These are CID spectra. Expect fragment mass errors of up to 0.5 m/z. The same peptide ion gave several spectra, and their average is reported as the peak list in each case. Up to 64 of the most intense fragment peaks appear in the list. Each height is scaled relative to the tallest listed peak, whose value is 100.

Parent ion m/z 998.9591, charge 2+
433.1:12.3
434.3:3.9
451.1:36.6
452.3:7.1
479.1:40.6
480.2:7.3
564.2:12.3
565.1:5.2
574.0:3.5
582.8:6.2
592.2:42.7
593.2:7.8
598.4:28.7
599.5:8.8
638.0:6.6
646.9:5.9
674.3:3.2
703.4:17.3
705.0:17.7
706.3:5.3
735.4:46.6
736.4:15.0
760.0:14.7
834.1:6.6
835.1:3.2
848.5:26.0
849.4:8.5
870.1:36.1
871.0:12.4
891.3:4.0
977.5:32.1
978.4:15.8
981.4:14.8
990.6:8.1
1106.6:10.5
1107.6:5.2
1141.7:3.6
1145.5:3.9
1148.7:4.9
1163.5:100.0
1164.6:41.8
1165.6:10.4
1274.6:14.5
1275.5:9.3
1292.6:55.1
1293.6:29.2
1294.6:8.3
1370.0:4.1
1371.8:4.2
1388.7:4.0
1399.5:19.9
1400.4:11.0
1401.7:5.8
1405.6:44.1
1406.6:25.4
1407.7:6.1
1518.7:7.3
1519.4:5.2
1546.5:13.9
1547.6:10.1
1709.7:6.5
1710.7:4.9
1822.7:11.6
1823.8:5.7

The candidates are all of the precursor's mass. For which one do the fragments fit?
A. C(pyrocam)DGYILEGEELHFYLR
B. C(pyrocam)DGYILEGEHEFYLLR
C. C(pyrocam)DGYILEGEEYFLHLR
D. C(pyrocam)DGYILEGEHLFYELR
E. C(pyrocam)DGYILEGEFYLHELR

Candidate A.

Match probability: 0.99
Interpreted peaks: y3+ +YLR at 451.1 | y4+ +F at 598.4 | y5+ +H at 735.4 | y6+ +L at 848.5 | y7+ +E at 977.5 | y8+ +E at 1106.6 | y9+ +G at 1163.5 | y10+ +E at 1292.6 | y10++ at 646.9 | y11+ +L at 1405.6 | y11++ at 703.4 | y12++ +I at 760.0 | y14++ +GY at 870.1 | b4+ at 479.1 | b5+ +I at 592.2 | b6+ +L at 705.0 | b7+ +E at 834.1 | b8+ +G at 891.3 | b12+ at 1399.5 | b13+ +F at 1546.5 | b14+ +Y at 1709.7 | b15+ +L at 1822.7 | y3-H2O+ at 433.1 | y9-H2O+ at 1145.5 | y10-H2O+ at 1274.6 | y10-H2O++ at 638.0 | y11-NH3+ at 1388.7 | a5+ at 564.2 | y3+ 13C at 452.3 | b4+ 13C at 480.2 | b5+ 13C at 593.2 | y4+ 13C at 599.5 | y5+ 13C at 736.4 | b7+ 13C at 835.1 | y6+ 13C at 849.4 | y7+ 13C at 978.4 | y8+ 13C at 1107.6 | y9+ 13C at 1164.6 | y10-H2O+ 13C at 1275.5 | y10+ 13C at 1293.6 | b12+ 13C at 1400.4 | y11+ 13C at 1406.6 | b13+ 13C at 1547.6 | b14+ 13C at 1710.7 | b15+ 13C at 1823.8